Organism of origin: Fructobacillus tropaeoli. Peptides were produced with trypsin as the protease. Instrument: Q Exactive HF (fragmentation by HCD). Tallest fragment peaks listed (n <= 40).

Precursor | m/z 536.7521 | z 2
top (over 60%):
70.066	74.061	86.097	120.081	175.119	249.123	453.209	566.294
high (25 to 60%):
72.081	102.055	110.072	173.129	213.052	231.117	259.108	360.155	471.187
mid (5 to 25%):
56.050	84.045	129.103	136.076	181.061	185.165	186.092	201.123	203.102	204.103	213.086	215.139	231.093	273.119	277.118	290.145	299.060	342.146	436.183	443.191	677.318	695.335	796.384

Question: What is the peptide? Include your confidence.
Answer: EFTEIYDR (very strong, 99%)

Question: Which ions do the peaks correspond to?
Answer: 86.097 = L/I immonium | 453.209 = y3 | 249.123 = a2 | 175.119 = y1 | 74.061 = T immonium | 566.294 = y4 | 120.081 = F immonium | 102.055 = a1 | 259.108 = b2-H2O | 360.155 = b3-H2O | 84.045 = E-H2O immonium | 695.335 = y5 | 290.145 = y2 | 136.076 = Y immonium | 796.384 = y6 | 277.118 = b2 | 436.183 = y3-NH3 | 273.119 = y2-NH3

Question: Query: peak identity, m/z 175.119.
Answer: The peak at m/z 175.119 is assigned to y1, which represents the last residue (R), charge 1+.

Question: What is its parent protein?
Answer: Arginine--tRNA ligase (argS, A0ABM9MSD0), residues 238 to 245.

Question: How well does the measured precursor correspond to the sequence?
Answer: Theoretical m/z = 536.7509, thus error = +2.2 ppm.